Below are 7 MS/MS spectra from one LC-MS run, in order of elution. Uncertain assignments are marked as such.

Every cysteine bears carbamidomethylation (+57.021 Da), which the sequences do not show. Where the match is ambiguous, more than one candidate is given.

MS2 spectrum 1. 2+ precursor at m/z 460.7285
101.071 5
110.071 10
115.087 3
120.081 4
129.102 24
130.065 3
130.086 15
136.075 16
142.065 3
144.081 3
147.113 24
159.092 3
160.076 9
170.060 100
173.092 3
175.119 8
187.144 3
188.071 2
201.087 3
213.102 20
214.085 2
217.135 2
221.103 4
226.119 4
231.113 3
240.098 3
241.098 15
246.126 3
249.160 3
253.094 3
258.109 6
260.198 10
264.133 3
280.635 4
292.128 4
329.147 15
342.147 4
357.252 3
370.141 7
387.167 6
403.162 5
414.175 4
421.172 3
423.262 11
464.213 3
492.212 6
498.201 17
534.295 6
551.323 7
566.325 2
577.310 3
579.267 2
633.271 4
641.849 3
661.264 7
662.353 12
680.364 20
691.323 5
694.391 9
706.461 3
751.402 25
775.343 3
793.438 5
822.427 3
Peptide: unassigned
Precursor neutral mass: 919.442 Da

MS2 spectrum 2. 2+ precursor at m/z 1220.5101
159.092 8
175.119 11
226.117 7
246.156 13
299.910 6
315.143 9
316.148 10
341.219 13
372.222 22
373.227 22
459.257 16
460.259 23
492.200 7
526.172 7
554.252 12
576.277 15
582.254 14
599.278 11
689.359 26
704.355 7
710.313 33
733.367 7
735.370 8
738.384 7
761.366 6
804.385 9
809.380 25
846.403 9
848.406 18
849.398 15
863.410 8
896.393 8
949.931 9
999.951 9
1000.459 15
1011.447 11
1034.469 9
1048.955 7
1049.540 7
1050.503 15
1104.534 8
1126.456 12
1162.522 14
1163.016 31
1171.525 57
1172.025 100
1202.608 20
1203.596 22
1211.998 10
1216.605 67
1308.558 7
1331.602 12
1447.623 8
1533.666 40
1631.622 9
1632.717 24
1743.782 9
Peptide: DLDTHQVSDDLS[+79.9663]ETDISNEAR (95%)
Precursor neutral mass: 2439.006 Da
Fragment assignments: 1172.025 [p-H3PO4++ isotope] | 1171.525 [p-H3PO4++] | 1533.666 [y14-H3PO4+] | 710.313 [b6+] | 1163.016 [y20++] | 689.359 [y6+] | 809.380 [b7+] | 1632.717 [y15-H3PO4+] | 1000.459 [y18-H3PO4++ isotope] | 576.277 [y5+] | 582.254 [b5+] | 246.156 [y2+] | 1331.602 [y12-H3PO4+] | 1126.456 [b10+] | 1011.447 [b9+] | 175.119 [y1+] | 316.148 [a3+] | 1211.998 [p-NH3++] | 999.951 [y18-H3PO4++] | 1631.622 [y14+] | 804.385 [y7+] | 1034.469 [y9+] | 896.393 [b8+] | 1048.955 [y18++] | 1308.558 [b12-H3PO4+]

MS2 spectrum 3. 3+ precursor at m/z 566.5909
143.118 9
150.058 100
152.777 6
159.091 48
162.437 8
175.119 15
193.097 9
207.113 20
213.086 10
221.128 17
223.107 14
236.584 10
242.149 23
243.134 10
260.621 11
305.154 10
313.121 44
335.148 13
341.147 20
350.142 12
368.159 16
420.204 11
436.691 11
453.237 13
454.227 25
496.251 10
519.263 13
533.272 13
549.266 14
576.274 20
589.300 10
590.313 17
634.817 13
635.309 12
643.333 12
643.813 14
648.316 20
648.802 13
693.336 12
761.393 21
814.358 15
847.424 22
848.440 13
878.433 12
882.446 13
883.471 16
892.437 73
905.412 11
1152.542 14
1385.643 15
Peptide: ETHKPLGDWSYAYM (90%)
Precursor neutral mass: 1696.751 Da
Fragment assignments: 150.058 [y1+] | 159.091 [immonium W] | 313.121 [y2+] | 576.274 [b10++] | 368.159 [b3+] | 1385.643 [b12+] | 648.802 [b11-H2O++] | 878.433 [b8+] | 350.142 [b3-H2O+] | 496.251 [b4+] | 213.086 [b2-H2O+]

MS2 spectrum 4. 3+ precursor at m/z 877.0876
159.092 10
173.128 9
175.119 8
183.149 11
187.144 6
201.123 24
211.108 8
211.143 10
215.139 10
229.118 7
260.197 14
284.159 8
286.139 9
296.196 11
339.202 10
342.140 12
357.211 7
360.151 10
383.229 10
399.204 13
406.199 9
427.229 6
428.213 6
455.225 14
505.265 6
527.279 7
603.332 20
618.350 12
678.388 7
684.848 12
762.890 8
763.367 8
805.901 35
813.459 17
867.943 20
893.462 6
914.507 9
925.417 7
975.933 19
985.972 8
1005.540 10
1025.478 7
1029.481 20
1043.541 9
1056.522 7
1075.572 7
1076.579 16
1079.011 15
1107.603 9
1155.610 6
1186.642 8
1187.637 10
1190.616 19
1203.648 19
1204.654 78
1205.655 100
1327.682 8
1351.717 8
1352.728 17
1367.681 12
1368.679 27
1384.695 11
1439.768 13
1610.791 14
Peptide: SGNTLVSSSADPEGHFETPIWIER (99%)
Precursor neutral mass: 2628.241 Da
Fragment assignments: 805.901 [y13++] | 1029.481 [y18++] | 1190.616 [y9+] | 813.459 [y6+] | 1079.011 [y19++] | 455.225 [b5-H2O+] | 1610.791 [y13+] | 342.140 [b4-H2O+] | 1367.681 [y11-NH3+] | 1384.695 [y11+] | 360.151 [b4+] | 159.092 [immonium W] | 1043.541 [y8+] | 914.507 [y7+] | 985.972 [y17++] | 1327.682 [y10+] | 175.119 [y1+]

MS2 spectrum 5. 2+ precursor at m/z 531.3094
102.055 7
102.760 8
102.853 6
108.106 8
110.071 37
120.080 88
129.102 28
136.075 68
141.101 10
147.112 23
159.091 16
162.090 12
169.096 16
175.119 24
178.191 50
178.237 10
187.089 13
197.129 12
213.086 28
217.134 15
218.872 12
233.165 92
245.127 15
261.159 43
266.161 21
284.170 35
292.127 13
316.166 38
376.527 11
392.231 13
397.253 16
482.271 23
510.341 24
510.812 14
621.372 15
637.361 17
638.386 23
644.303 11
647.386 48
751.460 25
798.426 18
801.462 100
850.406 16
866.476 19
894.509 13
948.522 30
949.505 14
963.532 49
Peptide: LFYQLLHK (99%)
Precursor neutral mass: 1060.604 Da
Fragment assignments: 801.462 [y6+] | 233.165 [a2+] | 120.080 [immonium F] | 136.075 [immonium Y] | 261.159 [b2+] | 110.071 [immonium H] | 284.170 [y2+] | 948.522 [y7+] | 129.102 [y1-H2O+] | 510.341 [y4+] | 638.386 [y5+] | 147.112 [y1+] | 266.161 [y2-H2O+] | 397.253 [y3+] | 621.372 [y5-NH3+] | 292.127 [int(YQ)]

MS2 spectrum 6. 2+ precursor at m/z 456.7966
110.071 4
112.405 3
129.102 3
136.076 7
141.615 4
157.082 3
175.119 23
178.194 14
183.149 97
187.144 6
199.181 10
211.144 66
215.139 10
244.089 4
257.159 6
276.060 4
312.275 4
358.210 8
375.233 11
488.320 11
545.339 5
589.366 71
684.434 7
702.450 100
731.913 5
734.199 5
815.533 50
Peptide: PLITITVR (99%)
Precursor neutral mass: 911.579 Da
Fragment assignments: 702.450 [y6+] | 183.149 [a2+] | 589.366 [y5+] | 211.144 [b2+] | 815.533 [y7+] | 175.119 [y1+] | 375.233 [y3+] | 488.320 [y4+] | 215.139 [int(IT)] | 358.210 [y3-NH3+] | 684.434 [y6-H2O+] | 187.144 [int(IT-CO)] | 257.159 [y2-NH3+]

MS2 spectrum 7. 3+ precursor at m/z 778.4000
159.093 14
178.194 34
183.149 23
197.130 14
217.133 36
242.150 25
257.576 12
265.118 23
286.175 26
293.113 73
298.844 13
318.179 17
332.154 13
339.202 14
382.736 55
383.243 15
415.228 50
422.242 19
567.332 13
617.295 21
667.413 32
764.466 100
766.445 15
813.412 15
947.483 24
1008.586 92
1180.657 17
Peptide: YEMPAFTAELTAPFPPVGAPVK (60%); else other (40%)
Precursor neutral mass: 2332.178 Da
Fragment assignments: 764.466 [y8+] | 1008.586 [y10+] | 293.113 [b2+] | 382.736 [y8++] | 667.413 [y7+] | 286.175 [int(LTA)] | 265.118 [a2+] | 617.295 [int(PAFTAE)] | 422.242 [int(PPVGA)] | 197.130 [int(PV)]

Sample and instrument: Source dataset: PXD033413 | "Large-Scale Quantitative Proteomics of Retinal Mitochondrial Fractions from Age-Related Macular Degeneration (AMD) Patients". The sample comes from Homo sapiens. Recorded for this sample: material: retinal pigment epithelium, organelle-enriched fraction; clinical group: early AMD (Minnesota Grading System stage 2). Cleaved with trypsin. Mass spectrometer used: Orbitrap Fusion Lumos.